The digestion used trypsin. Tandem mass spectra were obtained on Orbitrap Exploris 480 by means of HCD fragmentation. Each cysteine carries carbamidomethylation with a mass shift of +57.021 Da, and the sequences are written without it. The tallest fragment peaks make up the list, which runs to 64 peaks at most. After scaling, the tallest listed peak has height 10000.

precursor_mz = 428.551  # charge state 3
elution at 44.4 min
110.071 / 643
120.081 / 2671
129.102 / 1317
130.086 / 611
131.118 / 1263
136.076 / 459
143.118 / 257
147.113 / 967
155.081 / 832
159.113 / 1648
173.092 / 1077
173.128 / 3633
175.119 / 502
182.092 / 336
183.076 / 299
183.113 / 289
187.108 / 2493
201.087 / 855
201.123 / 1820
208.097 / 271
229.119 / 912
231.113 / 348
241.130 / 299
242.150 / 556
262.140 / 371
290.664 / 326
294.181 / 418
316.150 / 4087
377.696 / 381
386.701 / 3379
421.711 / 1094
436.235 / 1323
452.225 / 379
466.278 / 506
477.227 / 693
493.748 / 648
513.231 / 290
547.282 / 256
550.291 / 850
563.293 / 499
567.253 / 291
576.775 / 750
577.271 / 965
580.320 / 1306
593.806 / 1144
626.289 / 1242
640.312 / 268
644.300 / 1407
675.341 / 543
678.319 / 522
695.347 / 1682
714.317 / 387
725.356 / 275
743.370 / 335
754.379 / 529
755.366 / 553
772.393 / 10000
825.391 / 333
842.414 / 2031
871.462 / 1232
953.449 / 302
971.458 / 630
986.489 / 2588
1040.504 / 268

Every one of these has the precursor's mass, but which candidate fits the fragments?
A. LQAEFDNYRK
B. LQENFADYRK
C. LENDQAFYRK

A = LQAEFDNYRK.

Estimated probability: 99%
Ion assignments: Imm-F 120.081 | y6 842.414 | y5 695.347 | y1-H2O 129.102 | y4 580.320 | y6++ 421.711 | y1 147.113 | y9-NH3++ 577.271 | y9-H2O++ 576.775 | y7-H2O++ 477.227 | y7 971.458 | y1-NH3 130.086 | b2 242.150 | y5-NH3 678.319 | y3 466.278 | y4-NH3 563.293 | Imm-Y 136.076 | y6-NH3 825.391 | y4++ 290.664 | y7-H2O 953.449
Probably mixed in: VSLDVPQREDK, charge 3, m/z 429.23; its peaks: b2 187.108 | y2 262.140 | y4 547.282 | y5 675.341 | y6 772.393 | y7 871.462 | y8 986.489